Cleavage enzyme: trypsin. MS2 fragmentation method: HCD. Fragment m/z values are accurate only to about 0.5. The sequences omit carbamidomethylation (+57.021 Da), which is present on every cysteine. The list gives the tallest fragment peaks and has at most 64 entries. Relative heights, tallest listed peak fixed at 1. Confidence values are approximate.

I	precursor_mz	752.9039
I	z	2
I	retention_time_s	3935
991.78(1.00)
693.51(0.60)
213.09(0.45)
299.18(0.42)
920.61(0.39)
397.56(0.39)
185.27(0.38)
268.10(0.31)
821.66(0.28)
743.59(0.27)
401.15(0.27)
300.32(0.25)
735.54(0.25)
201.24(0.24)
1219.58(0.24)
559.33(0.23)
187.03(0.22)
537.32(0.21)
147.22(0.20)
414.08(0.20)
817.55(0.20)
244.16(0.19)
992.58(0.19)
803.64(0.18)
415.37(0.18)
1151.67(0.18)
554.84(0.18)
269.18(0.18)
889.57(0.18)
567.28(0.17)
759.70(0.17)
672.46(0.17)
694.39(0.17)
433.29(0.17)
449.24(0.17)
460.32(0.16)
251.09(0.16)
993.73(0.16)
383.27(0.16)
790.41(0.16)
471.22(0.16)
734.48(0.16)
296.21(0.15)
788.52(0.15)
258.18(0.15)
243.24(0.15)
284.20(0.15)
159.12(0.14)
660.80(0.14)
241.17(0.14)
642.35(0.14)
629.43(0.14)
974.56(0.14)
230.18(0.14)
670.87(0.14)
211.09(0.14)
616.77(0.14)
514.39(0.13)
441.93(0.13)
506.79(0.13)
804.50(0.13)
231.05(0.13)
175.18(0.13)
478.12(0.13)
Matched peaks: {"y(10)": 991.78, "y(7)": 693.51, "y(9)": 920.61, "b(2)": 185.27, "y(8)": 821.66, "y(1)": 147.22, "b(4)": 415.37, "y(7) M+1": 694.39, "b(5)": 514.39}
Peptide call: LATEVAVQGGADFVK - very strong, 99%
Modifications: none
Calculated mass: 1503.7933 Da
Bond coverage: 7 of 14
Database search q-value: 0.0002
Protein: Deoxyribose-phosphate aldolase (deoC, Q9RV25)
Protein positions: 137-151
Organism: Deinococcus radiodurans
Residues the ladder does not order: L1-A2, T3-E4, G9-V14